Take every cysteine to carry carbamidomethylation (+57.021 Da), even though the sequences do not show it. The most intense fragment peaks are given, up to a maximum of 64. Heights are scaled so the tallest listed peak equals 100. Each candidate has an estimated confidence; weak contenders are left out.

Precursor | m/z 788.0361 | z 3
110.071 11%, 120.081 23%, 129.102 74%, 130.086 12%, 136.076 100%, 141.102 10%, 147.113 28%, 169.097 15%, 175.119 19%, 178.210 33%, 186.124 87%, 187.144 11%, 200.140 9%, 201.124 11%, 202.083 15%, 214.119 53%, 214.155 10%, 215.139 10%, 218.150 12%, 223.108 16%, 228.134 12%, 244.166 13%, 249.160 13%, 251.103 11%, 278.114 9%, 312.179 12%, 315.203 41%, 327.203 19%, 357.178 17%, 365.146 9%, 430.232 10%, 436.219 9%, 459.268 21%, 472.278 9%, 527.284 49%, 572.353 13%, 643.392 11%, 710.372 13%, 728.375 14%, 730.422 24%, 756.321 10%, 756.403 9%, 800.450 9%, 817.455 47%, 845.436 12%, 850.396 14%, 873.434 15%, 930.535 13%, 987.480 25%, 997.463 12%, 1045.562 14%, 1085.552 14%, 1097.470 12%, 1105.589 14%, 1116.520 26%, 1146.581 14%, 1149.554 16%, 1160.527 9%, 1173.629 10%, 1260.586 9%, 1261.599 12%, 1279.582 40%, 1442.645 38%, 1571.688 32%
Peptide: NVIYSNVEYYENYNANVHR picked at isotope +1
Confidence: 90%
Modifications: none
Monoisotopic mass: 2360.0822 Da
Matched intensity: 38%
Measured neutral mass: 2361.086 Da (M+1 peak)
Fragment annotation: 175.12 is y1+, 312.18 is y2+, 710.37 is y6+, 873.43 is y7+, 987.48 is y8+, 1116.52 is y9+, 1279.58 is y10+, 1442.65 is y11+, 1571.69 is y12+, 214.12 is b2+, 327.20 is b3+, 186.12 is a2+, 365.15 is int(YSN), 110.07 is imm. H, 136.08 is imm. Y

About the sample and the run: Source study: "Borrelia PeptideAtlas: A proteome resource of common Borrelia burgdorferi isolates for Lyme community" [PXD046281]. Species sampled: Borreliella burgdorferi. Sample details: run type: fraction series; strain: B31-5A4; extract: total proteome, high pH reversed-phase fractionation; fraction: fraction 1.